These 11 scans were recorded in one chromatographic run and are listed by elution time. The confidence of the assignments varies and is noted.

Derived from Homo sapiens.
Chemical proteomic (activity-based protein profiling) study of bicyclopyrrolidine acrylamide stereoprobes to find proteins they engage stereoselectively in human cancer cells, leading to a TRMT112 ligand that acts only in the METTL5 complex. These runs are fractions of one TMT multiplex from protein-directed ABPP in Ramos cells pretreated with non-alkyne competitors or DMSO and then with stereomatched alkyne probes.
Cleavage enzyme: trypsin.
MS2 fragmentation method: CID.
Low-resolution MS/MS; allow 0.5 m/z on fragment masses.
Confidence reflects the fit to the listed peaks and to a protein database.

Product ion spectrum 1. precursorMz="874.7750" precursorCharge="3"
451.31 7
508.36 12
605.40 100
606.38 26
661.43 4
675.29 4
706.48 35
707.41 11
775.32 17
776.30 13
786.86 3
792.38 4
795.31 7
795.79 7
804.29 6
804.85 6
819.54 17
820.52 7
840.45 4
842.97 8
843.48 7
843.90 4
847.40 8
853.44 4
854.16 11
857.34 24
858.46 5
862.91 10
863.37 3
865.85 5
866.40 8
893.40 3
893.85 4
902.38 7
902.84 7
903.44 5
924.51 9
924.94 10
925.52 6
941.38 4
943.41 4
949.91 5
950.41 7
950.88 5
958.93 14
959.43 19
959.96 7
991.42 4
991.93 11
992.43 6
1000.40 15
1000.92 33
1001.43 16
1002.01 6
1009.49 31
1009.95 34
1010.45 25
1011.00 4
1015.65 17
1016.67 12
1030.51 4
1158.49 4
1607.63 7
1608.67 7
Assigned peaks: [(451.31, "y1 +K(+304.21)"), (508.36, "y2 +G"), (605.40, "y3 +P"), (706.48, "y4 +T"), (819.54, "y5 +L"), (1015.65, "y7 +PV"), (840.45, "y14^2+"), (924.94, "y16^2+ +PA"), (775.32, "b6"), (943.41, "b8 +PA"), (1030.51, "b9 +S"), (1158.49, "b10 +Q"), (1607.63, "b15"), (804.29, "b15^2+"), (902.38, "b17^2+ +PV"), (959.43, "b18^2+ +L"), (1009.95, "b19^2+ +T"), (795.31, "b15-H2O^2+"), (893.40, "b17-H2O^2+"), (949.91, "b18-H2O^2+"), (1000.40, "b19-H2O^2+"), (606.38, "y3 iso1"), (707.41, "y4 iso1"), (820.52, "y5 iso1"), (1016.67, "y7 iso1"), (1608.67, "b15 iso1")]
Ranked matches:
1) SRWDETPASQM(+15.99)GGSTPVLTPGK(+304.21) | 90%
Modifications: oxidation on M11 and a TMTpro tag on K22
Elemental formula: C106[13C]7H181N29[15N]2O38S
Theoretical neutral mass: 2621.3080 Da
Protein match: Splicing factor 3B subunit 1 (SF3B1, O75533)
Measured neutral mass: 2621.303 Da

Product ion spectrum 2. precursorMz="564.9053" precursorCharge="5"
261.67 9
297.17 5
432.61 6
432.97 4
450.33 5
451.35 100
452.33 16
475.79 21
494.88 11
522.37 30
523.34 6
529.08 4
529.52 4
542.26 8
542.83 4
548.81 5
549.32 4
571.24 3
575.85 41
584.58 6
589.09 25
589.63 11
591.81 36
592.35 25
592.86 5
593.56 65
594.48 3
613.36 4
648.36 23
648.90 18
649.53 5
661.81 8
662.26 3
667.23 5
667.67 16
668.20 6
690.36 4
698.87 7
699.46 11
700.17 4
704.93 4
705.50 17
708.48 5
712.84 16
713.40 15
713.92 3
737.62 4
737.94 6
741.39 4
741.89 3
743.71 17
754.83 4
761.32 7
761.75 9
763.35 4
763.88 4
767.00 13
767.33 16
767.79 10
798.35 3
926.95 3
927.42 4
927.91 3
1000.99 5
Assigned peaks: [(451.35, "y1 +K(+304.21)"), (522.37, "y2 +A"), (261.67, "y2^2+"), (593.56, "y3 +A"), (708.48, "y4 +N(+0.98)"), (591.81, "b8^2+"), (648.36, "b9^2+ +L"), (712.84, "b10^2+ +E"), (452.33, "y1 iso1"), (523.34, "y2 iso1"), (594.48, "y3 iso1")]
Ranked matches:
1) (+304.21)-LGEHNIDVLEGNEQFIN(+0.98)AAK(+304.21) | 75%
2) (+304.21)-LGEHNIDVLEGNEQ(+0.98)FINAAK(+304.21) | 20%
The fragments leave the site open.
Protein match: Trypsin (P00761)
Measured neutral mass: 2819.490 Da

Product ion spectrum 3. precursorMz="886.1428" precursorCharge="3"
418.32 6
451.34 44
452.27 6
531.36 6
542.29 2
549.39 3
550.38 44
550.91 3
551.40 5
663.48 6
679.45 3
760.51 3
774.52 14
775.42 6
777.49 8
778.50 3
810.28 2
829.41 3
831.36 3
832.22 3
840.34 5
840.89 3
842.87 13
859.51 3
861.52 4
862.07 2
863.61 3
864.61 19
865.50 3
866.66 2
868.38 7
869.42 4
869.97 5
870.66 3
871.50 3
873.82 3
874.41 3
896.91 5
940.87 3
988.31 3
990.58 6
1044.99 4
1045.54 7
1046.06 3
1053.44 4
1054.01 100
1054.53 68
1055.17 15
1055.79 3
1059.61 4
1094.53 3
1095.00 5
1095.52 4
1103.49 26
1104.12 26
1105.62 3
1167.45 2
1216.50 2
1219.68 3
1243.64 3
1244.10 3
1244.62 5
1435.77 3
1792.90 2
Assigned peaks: [(451.34, "y1 +K(+304.21)"), (550.38, "y2 +V"), (663.48, "y3 +L"), (777.49, "y4 +N"), (864.61, "y5 +S"), (418.32, "b1 +(+304.21)-I"), (531.36, "b2 +I"), (774.52, "b5 +GSV"), (861.52, "b6 +S"), (990.58, "b7 +E"), (1105.62, "b8 +D"), (1219.68, "b9 +N"), (1435.77, "b11 +SE"), (840.34, "b13^2+ +DE"), (1792.90, "b14 +I"), (896.91, "b14^2+"), (1054.01, "b17^2+ +SNL"), (1103.49, "b18^2+ +V"), (760.51, "y4-NH3"), (831.36, "b13-H2O^2+"), (1044.99, "b17-H2O^2+"), (1094.53, "b18-H2O^2+"), (452.27, "y1 iso1"), (775.42, "b5 iso1"), (778.50, "y4 iso1"), (865.50, "y5 iso1")]
Ranked matches:
1) (+304.21)-IIGSVSEDNSEDEISNLVK(+304.21) | 99%
Modifications: a TMTpro tag on the N-terminus and a TMTpro tag on K19
Elemental formula: C101[13C]14H192N24[15N]4O42
Theoretical neutral mass: 2655.4100 Da
Protein match: Acetyl-CoA carboxylase 1 (ACACA, Q13085)
Measured neutral mass: 2655.407 Da

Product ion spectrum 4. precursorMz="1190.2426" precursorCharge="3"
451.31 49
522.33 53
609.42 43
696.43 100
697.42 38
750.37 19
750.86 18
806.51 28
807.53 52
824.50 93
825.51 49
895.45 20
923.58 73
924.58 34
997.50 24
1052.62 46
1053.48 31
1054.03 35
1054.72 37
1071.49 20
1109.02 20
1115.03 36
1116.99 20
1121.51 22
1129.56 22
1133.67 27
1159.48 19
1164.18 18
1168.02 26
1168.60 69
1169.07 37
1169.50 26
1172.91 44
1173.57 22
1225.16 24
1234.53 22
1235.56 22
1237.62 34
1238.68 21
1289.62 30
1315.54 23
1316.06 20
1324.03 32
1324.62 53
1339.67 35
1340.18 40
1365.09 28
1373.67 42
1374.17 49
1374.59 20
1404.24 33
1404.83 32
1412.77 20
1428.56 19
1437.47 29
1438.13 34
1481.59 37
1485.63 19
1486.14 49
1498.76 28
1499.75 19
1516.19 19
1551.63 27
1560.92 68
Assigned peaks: [(451.31, "y1 +K(+304.21)"), (522.33, "y2 +A"), (609.42, "y3 +S"), (696.43, "y4 +S"), (824.50, "y5 +Q"), (923.58, "y6 +V"), (1052.62, "y7 +E"), (1237.62, "y9 +GQ"), (1324.62, "y10 +S"), (1498.76, "y12 +SS"), (750.37, "y12^2+"), (1054.03, "y17^2+"), (1168.02, "y19^2+ +TQ"), (1339.67, "y22^2+ +TQI"), (1485.63, "y24^2+ +YE"), (1121.51, "b9"), (1234.53, "b10 +I"), (1324.03, "b23^2+"), (1437.47, "b25^2+ +VQ"), (806.51, "y5-H2O"), (697.42, "y4 iso1"), (825.51, "y5 iso1"), (924.58, "y6 iso1"), (1053.48, "y7 iso1"), (1238.68, "y9 iso1"), (1499.75, "y12 iso1")]
Ranked matches:
1) DIENQYETQITQIEHEVSSSGQEVQSSAK(+304.21) | 99%
Modifications: a TMTpro tag on K29
Elemental formula: C143[13C]7H239N39[15N]2O59
Theoretical neutral mass: 3567.7137 Da
Protein match: Keratin, type I cytoskeletal 9 (KRT9, P35527)
Measured neutral mass: 3567.706 Da

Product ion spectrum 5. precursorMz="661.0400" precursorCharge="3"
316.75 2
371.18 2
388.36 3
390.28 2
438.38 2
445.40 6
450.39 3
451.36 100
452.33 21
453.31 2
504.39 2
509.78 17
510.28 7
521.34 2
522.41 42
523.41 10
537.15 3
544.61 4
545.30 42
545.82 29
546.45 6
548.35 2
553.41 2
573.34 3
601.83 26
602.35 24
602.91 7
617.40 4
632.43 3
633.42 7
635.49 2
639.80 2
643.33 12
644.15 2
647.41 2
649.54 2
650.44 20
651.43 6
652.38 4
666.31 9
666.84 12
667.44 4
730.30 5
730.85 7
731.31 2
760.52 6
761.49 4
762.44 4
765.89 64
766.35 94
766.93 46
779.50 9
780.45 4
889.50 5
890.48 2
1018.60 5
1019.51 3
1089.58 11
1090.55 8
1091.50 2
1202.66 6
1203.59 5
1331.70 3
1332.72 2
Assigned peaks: [(451.36, "y1 +K(+304.21)"), (522.41, "y2 +A"), (650.44, "y3 +Q"), (779.50, "y4 +Q(+0.98)"), (647.41, "b3 +(+304.21)-LND"), (760.52, "b4 +L"), (889.50, "b5 +E"), (1018.60, "b6 +E"), (509.78, "b6^2+"), (1089.58, "b7 +A"), (545.30, "b7^2+"), (1202.66, "b8 +L"), (601.83, "b8^2+"), (1331.70, "b9 +Q(+0.98)"), (666.84, "b9^2+"), (766.35, "b11^2+ +QA"), (632.43, "y3-H2O"), (633.42, "y3-NH3"), (762.44, "y4-NH3"), (452.33, "y1 iso1"), (523.41, "y2 iso1"), (651.43, "y3 iso1"), (780.45, "y4 iso1"), (890.48, "b5 iso1"), (1019.51, "b6 iso1"), (1090.55, "b7 iso1"), (1203.59, "b8 iso1"), (1332.72, "b9 iso1")]
Ranked matches:
1) (+304.21)-LNDLEEALQ(+0.98)QAK(+304.21) | 98%
Modifications: a TMTpro tag on the N-terminus, deamidation on Q9 and a TMTpro tag on K12
Elemental formula: C74[13C]14H147N17[15N]4O29
Theoretical neutral mass: 1980.1025 Da
Protein match: Keratin, type II cytoskeletal 2 epidermal (KRT2, P35908)
Measured neutral mass: 1980.098 Da

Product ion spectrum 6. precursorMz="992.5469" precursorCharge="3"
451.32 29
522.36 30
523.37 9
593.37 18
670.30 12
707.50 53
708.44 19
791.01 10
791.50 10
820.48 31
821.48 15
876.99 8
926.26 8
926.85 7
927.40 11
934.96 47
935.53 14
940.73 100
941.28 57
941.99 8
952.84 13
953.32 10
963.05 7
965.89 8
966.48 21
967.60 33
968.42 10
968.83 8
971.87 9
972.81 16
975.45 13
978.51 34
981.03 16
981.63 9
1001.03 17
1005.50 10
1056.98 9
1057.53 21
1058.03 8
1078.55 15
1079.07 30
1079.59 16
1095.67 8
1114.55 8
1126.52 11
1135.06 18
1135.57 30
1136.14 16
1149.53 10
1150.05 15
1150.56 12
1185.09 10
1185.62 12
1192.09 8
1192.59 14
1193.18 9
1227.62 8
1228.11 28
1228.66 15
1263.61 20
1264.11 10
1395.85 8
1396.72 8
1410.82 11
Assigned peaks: [(451.32, "y1 +K(+304.21)"), (522.36, "y2 +A"), (593.37, "y3 +A"), (707.50, "y4 +N"), (820.48, "y5 +I"), (967.60, "y6 +F"), (1095.67, "y7 +Q"), (1395.85, "y10 +GNE"), (926.26, "y14^2+"), (791.01, "b11^2+"), (940.73, "b14^2+ +GNE"), (1005.50, "b15^2+ +Q"), (1135.57, "b17^2+ +FI"), (1192.09, "b18^2+ +N"), (1228.11, "b19^2+ +A"), (1263.61, "b20^2+ +A"), (1078.55, "b16^2+ or y7-NH3"), (523.37, "y2 iso1"), (708.44, "y4 iso1"), (821.48, "y5 iso1"), (968.42, "y6 iso1"), (1396.72, "y10 iso1")]
Ranked matches:
1) (+304.21)-RLGEHNIDVLEGNEQFINAAK(+304.21) | 99%
Modifications: a TMTpro tag on the N-terminus and a TMTpro tag on K21
Elemental formula: C118[13C]14H213N33[15N]4O40
Theoretical neutral mass: 2974.6122 Da
Protein match: Trypsin (P00761)
Measured neutral mass: 2974.619 Da

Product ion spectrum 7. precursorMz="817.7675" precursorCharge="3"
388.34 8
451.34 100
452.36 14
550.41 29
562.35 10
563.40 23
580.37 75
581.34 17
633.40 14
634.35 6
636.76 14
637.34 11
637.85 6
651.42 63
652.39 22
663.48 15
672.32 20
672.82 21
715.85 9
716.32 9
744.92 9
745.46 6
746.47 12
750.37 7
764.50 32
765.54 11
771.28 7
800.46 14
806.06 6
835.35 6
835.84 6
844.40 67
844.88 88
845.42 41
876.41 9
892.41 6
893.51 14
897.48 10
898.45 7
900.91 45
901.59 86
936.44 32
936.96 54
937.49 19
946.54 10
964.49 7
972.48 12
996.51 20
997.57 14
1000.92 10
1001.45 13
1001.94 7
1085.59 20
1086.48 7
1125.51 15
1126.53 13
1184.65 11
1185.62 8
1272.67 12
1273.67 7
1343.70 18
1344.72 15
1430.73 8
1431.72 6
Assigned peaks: [(451.34, "y1 +K(+304.21)"), (580.37, "y2 +E"), (651.42, "y3 +A"), (764.50, "y4 +I"), (893.51, "y5 +E"), (550.41, "b3 +(+304.21)-STG"), (750.37, "b5 +EA"), (897.48, "b6 +F"), (996.51, "b7 +V"), (1125.51, "b8 +Q(+0.98)"), (1272.67, "b9 +F"), (636.76, "b9^2+"), (1343.70, "b10 +A"), (672.82, "b10^2+"), (1430.73, "b11 +S"), (716.32, "b11^2+"), (844.88, "b13^2+ +QE"), (900.91, "b14^2+ +I"), (936.96, "b15^2+ +A"), (1001.45, "b16^2+ +E"), (562.35, "y2-H2O"), (633.40, "y3-H2O"), (746.47, "y4-H2O"), (663.48, "b10-H2O^2+"), (835.35, "b13-H2O^2+"), (563.40, "b8^2+ or y2-NH3"), (452.36, "y1 iso1"), (581.34, "y2 iso1"), (652.39, "y3 iso1"), (765.54, "y4 iso1"), (898.45, "b6 iso1"), (997.57, "b7 iso1"), (1126.53, "b8 iso1"), (1273.67, "b9 iso1"), (1344.72, "b10 iso1"), (1431.72, "b11 iso1")]
Ranked matches:
1) (+304.21)-STGEAFVQ(+0.98)FASQEIAEK(+304.21) | 95%
Modifications: a TMTpro tag on the N-terminus, deamidation on Q8 and a TMTpro tag on K17
Elemental formula: C97[13C]14H173N21[15N]4O36
Theoretical neutral mass: 2450.2826 Da
Measured neutral mass: 2450.281 Da

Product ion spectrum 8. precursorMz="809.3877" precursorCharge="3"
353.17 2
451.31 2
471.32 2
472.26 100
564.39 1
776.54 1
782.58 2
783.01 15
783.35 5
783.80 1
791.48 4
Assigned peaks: [(783.01, "y21-H2O^2+")]
Ranked matches:
1) (+304.21)-AAAPARGGGGGGGGGGGC(+57.02)SGSGSSASR picked at isotope +2 | 60%
2) anything else | 40%
Measured neutral mass: 2425.141 Da (M+2 peak)

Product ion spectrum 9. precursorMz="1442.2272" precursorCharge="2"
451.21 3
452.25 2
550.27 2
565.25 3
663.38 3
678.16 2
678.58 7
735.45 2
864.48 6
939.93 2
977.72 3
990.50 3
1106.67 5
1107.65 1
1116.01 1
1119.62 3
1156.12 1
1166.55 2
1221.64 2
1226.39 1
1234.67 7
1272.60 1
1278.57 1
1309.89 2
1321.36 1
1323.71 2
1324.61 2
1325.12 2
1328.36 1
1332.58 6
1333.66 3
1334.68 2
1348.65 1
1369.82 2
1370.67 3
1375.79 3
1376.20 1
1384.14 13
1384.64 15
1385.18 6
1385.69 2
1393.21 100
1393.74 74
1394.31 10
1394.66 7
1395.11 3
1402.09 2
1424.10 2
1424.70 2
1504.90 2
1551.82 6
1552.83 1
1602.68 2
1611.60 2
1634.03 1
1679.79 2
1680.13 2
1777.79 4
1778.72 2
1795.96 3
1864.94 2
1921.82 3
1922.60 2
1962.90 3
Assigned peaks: [(451.21, "y1 +K(+304.21)"), (550.27, "y2 +V"), (663.38, "y3 +L"), (864.48, "y5 +SN"), (977.72, "y6 +I"), (1106.67, "y7 +E"), (1551.82, "y11"), (1795.96, "y13 +ED"), (1962.90, "y14 +S(+79.97)"), (565.25, "b2 +(+304.21)-FI"), (678.58, "b3 +I"), (735.45, "b4 +G"), (1332.58, "b9"), (1864.94, "y14-H3PO4"), (990.50, "b7-H3PO4"), (1119.62, "b8-H3PO4"), (1234.67, "b9-H3PO4"), (1348.65, "b10-H3PO4"), (1679.79, "b13-H3PO4"), (1921.82, "b15-H3PO4"), (1393.21, "precursor-H3PO4^2+"), (1107.65, "y7 iso1"), (1552.83, "y11 iso1")]
Ranked matches:
1) (+304.21)-FIIGSVS(+79.97)EDNSEDEISNLVK(+304.21) | 80%
2) (+304.21)-FIIGS(+79.97)VSEDNSEDEISNLVK(+304.21) | 15%
The fragments leave the site open.
Protein match: Acetyl-CoA carboxylase 1 (ACACA, Q13085)
Measured neutral mass: 2882.440 Da

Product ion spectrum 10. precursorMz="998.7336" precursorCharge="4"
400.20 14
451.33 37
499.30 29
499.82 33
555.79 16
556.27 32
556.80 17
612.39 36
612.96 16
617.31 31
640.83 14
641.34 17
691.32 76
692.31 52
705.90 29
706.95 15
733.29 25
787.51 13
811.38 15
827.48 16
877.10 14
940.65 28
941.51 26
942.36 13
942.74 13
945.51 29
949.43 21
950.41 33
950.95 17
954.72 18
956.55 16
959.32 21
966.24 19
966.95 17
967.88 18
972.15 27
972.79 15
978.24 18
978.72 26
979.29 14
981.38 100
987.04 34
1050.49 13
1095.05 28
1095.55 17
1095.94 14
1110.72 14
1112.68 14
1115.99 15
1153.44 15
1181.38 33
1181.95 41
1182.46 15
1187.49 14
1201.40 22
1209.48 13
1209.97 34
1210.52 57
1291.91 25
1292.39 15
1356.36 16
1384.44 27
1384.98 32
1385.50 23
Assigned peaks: [(400.20, "y3 +QPR"), (691.32, "y6 +PPP"), (1095.05, "y18^2+"), (1181.38, "y20^2+ +GD"), (1209.97, "y21^2+ +G"), (1384.44, "y24^2+ +GEY"), (617.31, "b3 +(+304.21)-VVN"), (827.48, "b5 +PL"), (940.65, "b6 +I"), (1110.72, "b8 +GL")]
Ranked matches:
1) (+304.21)-VVNPLIGLLGEYGGDSDYEEEEEEEQTPPPQPR picked at isotope +2 | 90%
Modifications: a TMTpro tag on the N-terminus
Elemental formula: C168[13C]7H266N40[15N]2O64
Theoretical neutral mass: 3988.9027 Da
Protein match: RNA-binding protein 6 (RBM6, P78332)
Measured neutral mass: 3990.905 Da (M+2 peak)

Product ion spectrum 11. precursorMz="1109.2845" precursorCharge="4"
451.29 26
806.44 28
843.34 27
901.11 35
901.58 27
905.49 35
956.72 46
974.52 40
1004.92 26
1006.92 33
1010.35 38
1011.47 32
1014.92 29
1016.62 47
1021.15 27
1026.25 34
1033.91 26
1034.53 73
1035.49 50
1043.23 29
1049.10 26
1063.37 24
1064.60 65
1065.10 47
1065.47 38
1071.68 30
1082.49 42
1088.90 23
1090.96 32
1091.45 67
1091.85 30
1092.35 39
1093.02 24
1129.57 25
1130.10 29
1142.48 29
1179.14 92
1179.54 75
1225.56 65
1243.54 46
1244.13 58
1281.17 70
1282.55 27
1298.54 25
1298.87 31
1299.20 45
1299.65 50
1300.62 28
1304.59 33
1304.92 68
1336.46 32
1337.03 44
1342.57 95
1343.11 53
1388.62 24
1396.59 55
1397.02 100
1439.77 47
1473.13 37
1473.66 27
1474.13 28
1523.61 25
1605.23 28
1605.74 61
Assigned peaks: [(1225.56, "y10"), (1388.62, "y11 +Y"), (806.44, "b5"), (905.49, "b6 +V"), (1034.53, "b7 +E"), (1130.10, "b18^2+"), (1179.14, "b19^2+ +V"), (1244.13, "b20^2+ +E"), (1473.13, "b24^2+"), (1523.61, "b25^2+ +T"), (1605.74, "b26^2+ +Y"), (1035.49, "b7 iso1")]
Ranked matches:
1) (+304.21)-VSDTVVEPYNATLSVHQLVENTDETYC(+57.02)IDNEALYDI | 90%
Modifications: a TMTpro tag on the N-terminus and carbamidomethylation on C27
Elemental formula: C187[13C]7H298N44[15N]2O70S
Theoretical neutral mass: 4433.1069 Da
Measured neutral mass: 4433.109 Da